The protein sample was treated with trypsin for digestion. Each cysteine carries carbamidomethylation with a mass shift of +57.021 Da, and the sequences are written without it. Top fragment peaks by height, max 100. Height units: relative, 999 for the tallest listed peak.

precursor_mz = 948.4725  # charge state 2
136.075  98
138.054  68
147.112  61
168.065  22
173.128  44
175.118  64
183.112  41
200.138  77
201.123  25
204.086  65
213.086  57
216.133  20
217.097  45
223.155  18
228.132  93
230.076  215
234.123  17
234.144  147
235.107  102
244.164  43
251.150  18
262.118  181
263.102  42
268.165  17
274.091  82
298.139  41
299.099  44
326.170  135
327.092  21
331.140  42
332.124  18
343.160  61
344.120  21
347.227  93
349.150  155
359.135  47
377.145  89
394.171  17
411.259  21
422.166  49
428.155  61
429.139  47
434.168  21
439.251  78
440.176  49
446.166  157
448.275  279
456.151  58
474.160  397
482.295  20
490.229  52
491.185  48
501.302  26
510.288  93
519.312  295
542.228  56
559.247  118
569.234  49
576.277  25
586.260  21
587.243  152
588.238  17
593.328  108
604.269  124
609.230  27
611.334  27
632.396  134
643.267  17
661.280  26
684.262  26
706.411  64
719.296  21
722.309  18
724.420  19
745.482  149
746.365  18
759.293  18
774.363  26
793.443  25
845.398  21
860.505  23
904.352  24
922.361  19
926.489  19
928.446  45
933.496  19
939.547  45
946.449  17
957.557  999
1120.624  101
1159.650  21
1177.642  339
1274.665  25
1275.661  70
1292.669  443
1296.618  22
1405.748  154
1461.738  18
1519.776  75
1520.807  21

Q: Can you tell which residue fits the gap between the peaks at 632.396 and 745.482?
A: The spacing comes out at 113.086. That corresponds to leucine or isoleucine (L/I), residue mass 113.084.

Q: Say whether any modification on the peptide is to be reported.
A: Negative.

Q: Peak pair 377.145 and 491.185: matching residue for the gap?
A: The two peaks differ by 114.040; this matches asparagine (N), residue mass 114.043.

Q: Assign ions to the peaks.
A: 147.112 [y1], 234.144 [y2], 347.227 [y3], 448.275 [y4], 519.312 [y5], 632.396 [y6], 745.482 [y7], 860.505 [y8], 957.557 [y9], 1120.624 [y10], 1177.642 [y11], 1292.669 [y12], 1405.748 [y13], 230.076 [b3], 377.145 [b4], 491.185 [b5], 604.269 [b6], 719.296 [b7], 216.133 [y2-H2O], 501.302 [y5-H2O], 939.547 [y9-H2O], 1274.665 [y12-H2O], 359.135 [b4-H2O], 474.160 [b5-NH3], 586.260 [b6-H2O], 587.243 [b6-NH3], 759.293 [b8-NH3], 922.361 [b9-NH3], 349.150 [a4], 576.277 [a6], 173.128 [internal LS-CO], 183.112 [internal LS-H2O], 200.138 [internal NL-CO], 201.123 [internal LS], 213.086 [internal PD], 228.132 [internal NL], 234.123 [internal FN-CO], 235.107 [internal DF-CO], 262.118 [internal FN], 263.102 [internal DF], 326.170 [internal PDL], 343.160 [internal NLD], 434.168 [internal GDFN], 439.251 [internal PDLL], 490.229 [internal DFNL], 510.288 [internal PDLLA], 611.334 [internal PDLLAT], 136.075 [imm. Y]

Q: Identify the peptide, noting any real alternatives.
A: {"GGDFNLDGYPDLLATLSK": "99%"}

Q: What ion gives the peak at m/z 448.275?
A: The ion observed at m/z 448.275 is y4. It represents the last 4 residues (TLSK), charge 1+.

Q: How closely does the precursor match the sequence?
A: theoretical_mz=948.4729; error=-0.4 ppm.